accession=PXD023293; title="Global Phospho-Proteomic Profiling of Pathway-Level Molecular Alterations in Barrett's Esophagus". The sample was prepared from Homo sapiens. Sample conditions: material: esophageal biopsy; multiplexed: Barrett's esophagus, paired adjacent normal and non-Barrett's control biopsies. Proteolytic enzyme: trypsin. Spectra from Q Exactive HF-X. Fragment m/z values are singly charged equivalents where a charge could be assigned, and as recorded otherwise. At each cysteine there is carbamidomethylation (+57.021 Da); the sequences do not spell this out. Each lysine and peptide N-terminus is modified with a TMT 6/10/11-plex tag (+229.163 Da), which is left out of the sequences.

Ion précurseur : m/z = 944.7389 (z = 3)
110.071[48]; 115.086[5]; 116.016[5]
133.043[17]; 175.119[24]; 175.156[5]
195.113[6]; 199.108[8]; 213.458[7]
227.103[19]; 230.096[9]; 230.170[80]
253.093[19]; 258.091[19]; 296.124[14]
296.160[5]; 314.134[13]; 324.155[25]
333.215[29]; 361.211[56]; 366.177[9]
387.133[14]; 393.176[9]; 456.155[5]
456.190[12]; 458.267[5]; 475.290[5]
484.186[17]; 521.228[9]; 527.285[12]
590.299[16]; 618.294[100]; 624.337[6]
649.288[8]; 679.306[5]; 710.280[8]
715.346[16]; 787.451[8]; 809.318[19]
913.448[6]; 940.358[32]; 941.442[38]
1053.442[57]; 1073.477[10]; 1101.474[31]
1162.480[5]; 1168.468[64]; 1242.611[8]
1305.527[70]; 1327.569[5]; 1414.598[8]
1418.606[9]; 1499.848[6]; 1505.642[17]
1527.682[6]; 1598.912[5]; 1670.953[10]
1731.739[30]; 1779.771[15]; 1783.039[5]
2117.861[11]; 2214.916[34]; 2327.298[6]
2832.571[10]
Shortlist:
1. MPCPPECPESLHDLMCQCWR, 99%
Modified residues: only the fixed ones; Formula: C115[13C]4H183N32[15N]O35S6; Monoisotopic mass: 2831.1983 Da; Precursor error: -1.2 ppm; Intensity explained: 88%; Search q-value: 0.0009; From protein: Proto-oncogene tyrosine-protein kinase Src (SRC, P12931); Taxon: Homo sapiens
Peak annotations:
110.071[48] H immonium; 115.086[5] n/a; 116.016[5] n/a
133.043[17] C(cam) immonium; 175.119[24] y1; 175.156[5] n/a
195.113[6] PP internal; 199.108[8] PE-CO internal; 213.458[7] n/a
227.103[19] PE internal; 230.096[9] PC-CO internal; 230.170[80] whole tag
253.093[19] HD internal; 258.091[19] PC internal; 296.124[14] PES-H2O internal
296.160[5] n/a; 314.134[13] PES internal; 324.155[25] PPE internal
333.215[29] a1; 361.211[56] b1; 366.177[9] LHD internal
387.133[14] PEC internal; 393.176[9] n/a; 456.155[5] n/a
456.190[12] n/a; 458.267[5] b2; 475.290[5] n/a
484.186[17] CPPE internal; 521.228[9] y3; 527.285[12] n/a
590.299[16] a3; 618.294[100] b3; 624.337[6] n/a
649.288[8] y4; 679.306[5] PESLHD internal; 710.280[8] PPECPE internal
715.346[16] b4; 787.451[8] n/a; 809.318[19] y5
913.448[6] a6; 940.358[32] y6; 941.442[38] b6
1053.442[57] y7; 1073.477[10] a7; 1101.474[31] b7
1162.480[5] n/a; 1168.468[64] y8; 1242.611[8] n/a
1305.527[70] y9; 1327.569[5] b9; 1414.598[8] b10
1418.606[9] y10; 1499.848[6] n/a; 1505.642[17] y11
1527.682[6] b11; 1598.912[5] n/a; 1670.953[10] n/a
1731.739[30] y13; 1779.771[15] b13; 1783.039[5] n/a
2117.861[11] y16; 2214.916[34] y17; 2327.298[6] n/a
2832.571[10] n/a